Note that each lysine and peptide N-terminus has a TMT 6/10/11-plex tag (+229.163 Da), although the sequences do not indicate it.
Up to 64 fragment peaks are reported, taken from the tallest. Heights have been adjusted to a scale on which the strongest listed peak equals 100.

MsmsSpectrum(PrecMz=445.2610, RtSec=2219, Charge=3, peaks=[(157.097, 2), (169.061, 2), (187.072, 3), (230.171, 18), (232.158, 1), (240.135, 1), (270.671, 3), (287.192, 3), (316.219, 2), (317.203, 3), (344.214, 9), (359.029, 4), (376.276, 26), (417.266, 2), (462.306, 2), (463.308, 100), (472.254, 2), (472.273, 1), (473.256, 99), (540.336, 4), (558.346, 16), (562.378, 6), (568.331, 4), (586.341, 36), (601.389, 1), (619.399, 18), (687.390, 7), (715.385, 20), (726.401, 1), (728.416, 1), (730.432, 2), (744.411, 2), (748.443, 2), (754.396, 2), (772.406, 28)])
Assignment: GGEIEGVSK [firm, 99%]
Modified residues: only the fixed ones
Elemental formula: C52[13C]8H102N12[15N]2O19
Precursor mass error: -3.2 ppm
Bond coverage: 8 of 8
Protein's organism: Drosophila melanogaster
Measured neutral mass: 1332.761 Da
Fragment assignments:
463.308 → y2
473.256 → b3
586.341 → b4
772.406 → b6
376.276 → y1
715.385 → b5
230.171 → intact tag
619.399 → y4
558.346 → a4
344.214 → b2
687.390 → a5
562.378 → y3
568.331 → b4-H2O
187.072 → GE internal
287.192 → b1
730.432 → y5-H2O
316.219 → a2
744.411 → a6
748.443 → y5
169.061 → GE-H2O internal
754.396 → b6-H2O
157.097 → GV internal
232.158 → y2(2+)
601.389 → y4-H2O

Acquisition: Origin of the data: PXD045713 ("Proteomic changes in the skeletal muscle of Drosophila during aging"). Sample species: Drosophila melanogaster. Recorded for this sample: run type: fraction series; strain: w1118; material: thorax (skeletal muscle), male; mixed conditions: age 1 week and 8 weeks; fraction: 7. Digestion enzyme: trypsin. Setup: Orbitrap Fusion, HCD.